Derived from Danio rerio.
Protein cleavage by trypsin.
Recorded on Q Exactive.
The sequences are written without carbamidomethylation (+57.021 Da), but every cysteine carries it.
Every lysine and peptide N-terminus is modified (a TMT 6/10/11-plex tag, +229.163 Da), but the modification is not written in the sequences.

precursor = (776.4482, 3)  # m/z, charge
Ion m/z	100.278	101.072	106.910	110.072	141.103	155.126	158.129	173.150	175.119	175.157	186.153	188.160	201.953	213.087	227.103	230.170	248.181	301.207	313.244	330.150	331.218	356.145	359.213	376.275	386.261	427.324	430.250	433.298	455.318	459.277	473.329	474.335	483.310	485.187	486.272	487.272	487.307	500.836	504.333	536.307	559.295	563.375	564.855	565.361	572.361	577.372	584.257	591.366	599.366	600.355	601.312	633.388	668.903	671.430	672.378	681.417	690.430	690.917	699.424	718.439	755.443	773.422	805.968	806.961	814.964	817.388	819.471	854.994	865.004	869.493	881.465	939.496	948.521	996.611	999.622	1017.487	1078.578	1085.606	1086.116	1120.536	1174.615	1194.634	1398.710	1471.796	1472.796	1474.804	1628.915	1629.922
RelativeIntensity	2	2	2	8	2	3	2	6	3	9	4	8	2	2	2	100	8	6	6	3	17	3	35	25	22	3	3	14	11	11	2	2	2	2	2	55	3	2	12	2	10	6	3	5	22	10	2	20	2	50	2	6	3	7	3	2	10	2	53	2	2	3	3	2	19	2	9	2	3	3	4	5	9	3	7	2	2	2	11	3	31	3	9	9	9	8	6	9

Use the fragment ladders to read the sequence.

A precursor at m/z 776.4482 with charge 3+ means a neutral mass of 2326.323 Da.

y series, read from the C-terminus, starting from water plus a proton (19.018):
y1 376.275: +357.257 = K(+229.16)
y2 504.333: +128.058 = Q
y3 591.366: +87.033 = S
y4 690.430: +99.064 = V
y5 819.471: +129.041 = E
y6 948.521: +129.050 = E
y8 1174.615: +226.094 = tentatively E + P, order unknown
y10 1628.915: +454.300 = tentatively K(+229.16) + P, order unknown
From the final y ion to the whole peptide (MH+): 698.42 = residues not identified by this step

Reading the b ions from the N-terminus, with a proton (1.007) as the start:
b1 359.213: +358.206 = E with the terminal +229.16
b2 487.272: +128.059 = Q
b3 600.355: +113.083 = L/I
b4 699.424: +99.069 = V

Reading, N- to C-terminus: EQLV[gap 454.300][gap 226.094]EEVSQK (unresolved stretches are given as masses). Mass does not tell L from I, so L stands for either.

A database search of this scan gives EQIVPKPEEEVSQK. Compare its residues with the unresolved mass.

Gap 454.300 -> PK(tmt) (454.311)
Gap 226.094 -> PE (226.095)
Its calculated mass is 2326.335 Da, and the precursor gives 2326.323.

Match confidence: 99%
Fragment assignments:
ion	m/z
intact tag	230.17
b2	487.27
b4	699.42
b3	600.36
b1	359.21
y8	1174.62
y1	376.28
a3	572.36
y3	591.37
y10++	814.96
a1	331.22
y2	504.33
PK internal	455.32
a2	459.28
b6++	577.37
y4	690.43
y5	819.47
y6	948.52
y10 13C	1629.92
a4	671.43
y10	1628.92
PKPEEE internal	939.50
y2-NH3	487.31
PK-CO internal	427.32
y10-H2O++	805.97
PEE internal	356.15
b4-H2O	681.42
PEEEV internal	584.26
PE internal	227.10
PEEE internal	485.19
Q immonium	101.07
Further peaks fit a co-eluting peptide: EAEITTMDGK, charge 2, m/z 776.91; its peaks: b2 430.25, y2 433.30, b3 559.30, b4 672.38, b5 773.42, y6 881.47, b8 1120.54